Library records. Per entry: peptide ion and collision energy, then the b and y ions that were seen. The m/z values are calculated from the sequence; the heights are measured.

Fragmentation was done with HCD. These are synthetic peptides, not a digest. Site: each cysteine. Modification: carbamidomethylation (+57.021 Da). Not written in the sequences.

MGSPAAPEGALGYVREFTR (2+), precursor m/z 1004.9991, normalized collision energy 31
    175.119: 54 "y1"
    423.235: 25 "y3"
    444.191: 8 "b5"
    515.228: 24 "b6"
    552.278: 13 "y4"
    634.841: 100 "y11++"
    747.889: 51 "y13++"
    867.452: 92 "y16++"
    910.968: 23 "y17++"
    939.479: 10 "y18++"
    982.466: 13 "b11"
    1268.675: 17 "y11"
    1494.770: 35 "y13"
    1586.763: 12 "b16"
    1834.879: 18 "b18"

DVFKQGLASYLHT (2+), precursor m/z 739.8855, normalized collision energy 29
    215.103: 42 "b2"
    257.124: 100 "y2"
    362.171: 15 "b3"
    370.208: 21 "y3"
    430.237: 1 "b8++"
    473.753: 2 "b9++"
    490.266: 8 "b4"
    495.256: 1 "y9++"
    533.272: 10 "y4"
    555.285: 1 "b10++"
    559.304: 33 "y10++"
    611.827: 1 "b11++"
    618.325: 29 "b5"
    620.304: 20 "y5"
    632.838: 43 "y11++"
    675.346: 6 "b6"
    680.356: 27 "b12++"
    682.372: 7 "y12++"
    691.341: 24 "y6"
    788.430: 7 "b7"
    804.425: 8 "y7"
    859.467: 6 "b8"
    861.446: 63 "y8"
    946.499: 6 "b9"
    989.505: 34 "y9"
    1109.563: 11 "b10"
    1117.600: 19 "y10"
    1222.647: 22 "b11"
    1264.668: 8 "y11"

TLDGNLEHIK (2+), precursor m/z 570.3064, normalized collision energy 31
    147.113: 5 "y1"
    215.139: 29 "b2"
    260.197: 5 "y2"
    330.166: 7 "b3"
    377.216: 1 "y6++"
    387.187: 1 "b4"
    397.256: 13 "y3"
    405.727: 3 "y7++"
    440.712: 1 "b8++"
    463.241: 9 "y8++"
    501.230: 1 "b5"
    519.783: 7 "y9++"
    526.298: 9 "y4"
    614.314: 1 "b6"
    639.382: 7 "y5"
    743.357: 1 "b7"
    753.425: 4 "y6"
    810.447: 26 "y7"
    880.416: 3 "b8"
    925.474: 100 "y8"
    993.500: 1 "b9"
    1038.558: 3 "y9"

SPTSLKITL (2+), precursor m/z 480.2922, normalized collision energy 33
    132.102: 54 "y1"
    185.092: 100 "b2"
    233.150: 92 "y2"
    286.140: 23 "b3"
    307.679: 1 "b6++"
    337.726: 2 "y6++"
    346.234: 6 "y3"
    364.221: 1 "b7++"
    373.172: 13 "b4"
    388.250: 3 "y7++"
    414.745: 7 "b8++"
    436.776: 96 "y8++"
    474.329: 45 "y4"
    486.256: 16 "b5"
    587.413: 28 "y5"
    614.351: 18 "b6"
    674.445: 52 "y6"
    727.435: 24 "b7"
    775.492: 50 "y7"
    828.483: 10 "b8"
    872.545: 3 "y8"